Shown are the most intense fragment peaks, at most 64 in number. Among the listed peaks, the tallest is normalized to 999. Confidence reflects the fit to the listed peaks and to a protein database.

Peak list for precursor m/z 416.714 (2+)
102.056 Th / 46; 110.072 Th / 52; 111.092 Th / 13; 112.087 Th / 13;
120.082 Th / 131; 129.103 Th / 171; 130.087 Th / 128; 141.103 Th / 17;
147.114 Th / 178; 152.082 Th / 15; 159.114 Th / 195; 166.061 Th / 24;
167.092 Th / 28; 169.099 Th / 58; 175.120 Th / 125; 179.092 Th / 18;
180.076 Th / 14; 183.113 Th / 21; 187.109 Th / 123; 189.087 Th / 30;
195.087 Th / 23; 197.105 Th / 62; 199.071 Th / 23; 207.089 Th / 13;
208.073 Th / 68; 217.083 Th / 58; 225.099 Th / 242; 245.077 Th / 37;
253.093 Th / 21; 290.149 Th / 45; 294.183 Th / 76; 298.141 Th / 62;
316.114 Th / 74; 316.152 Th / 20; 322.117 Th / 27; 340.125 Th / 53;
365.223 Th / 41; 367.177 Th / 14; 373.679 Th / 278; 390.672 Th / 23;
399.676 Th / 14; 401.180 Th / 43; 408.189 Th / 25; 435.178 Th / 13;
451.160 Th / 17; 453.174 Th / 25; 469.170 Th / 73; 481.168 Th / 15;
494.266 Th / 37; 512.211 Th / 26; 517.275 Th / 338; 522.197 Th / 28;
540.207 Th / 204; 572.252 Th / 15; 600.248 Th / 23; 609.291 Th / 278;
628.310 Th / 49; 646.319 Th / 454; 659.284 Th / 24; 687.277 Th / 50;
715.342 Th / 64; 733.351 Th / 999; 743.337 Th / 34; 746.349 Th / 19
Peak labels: 102.056 (immonium E); 112.087 (immonium R-NH3); 159.114 (a2); 169.099 (b2-H2O); 175.120 (y1); 187.109 (b2); 189.087 (int SE-CO); 199.071 (int SE-H2O); 217.083 (int SE); 290.149 (y2); 298.141 (b3-H2O); 316.152 (b3); 367.177 (y6++); 401.180 (y3-NH3); 517.275 (y4); 628.310 (y5-H2O); 646.319 (y5); 715.342 (y6-H2O); 733.351 (y6)
Top candidate: VSEVQDR [very high]
Cleavages seen: 5 of 6
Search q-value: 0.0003
Source protein: Translation initiation factor IF-2 (infB, A0A4P6HNW6)
Measured neutral mass: 831.413 Da
Residues whose order the peaks leave open: V4-Q5
Likely interfering peptide: SHDEAFK, 2+, precursor 417.20. Ions: 147.114 (y1); 225.099 (b2); 294.183 (y2); 340.125 (b3); 365.223 (y3); 469.170 (b4); 494.266 (y4); 540.207 (b5); 609.291 (y5); 687.277 (b6); 746.349 (y6)

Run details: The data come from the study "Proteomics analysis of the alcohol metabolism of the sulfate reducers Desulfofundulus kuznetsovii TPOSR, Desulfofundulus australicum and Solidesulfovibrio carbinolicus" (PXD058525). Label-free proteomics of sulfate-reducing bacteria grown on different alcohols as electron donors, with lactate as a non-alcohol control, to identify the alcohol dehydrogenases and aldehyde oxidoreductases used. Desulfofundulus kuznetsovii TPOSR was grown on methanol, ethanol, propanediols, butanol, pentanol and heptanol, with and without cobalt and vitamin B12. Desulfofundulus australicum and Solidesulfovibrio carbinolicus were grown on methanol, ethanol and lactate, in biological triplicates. Experimental condition: material: cells; genotype: wild type; treatment: electron donor: ethanol; dose: 20 mM; medium: sulfate basal medium with cobalt and vitamin B12; time: mid-exponential phase. The protease here was trypsin. Measured on Orbitrap Exploris 480 (HCD).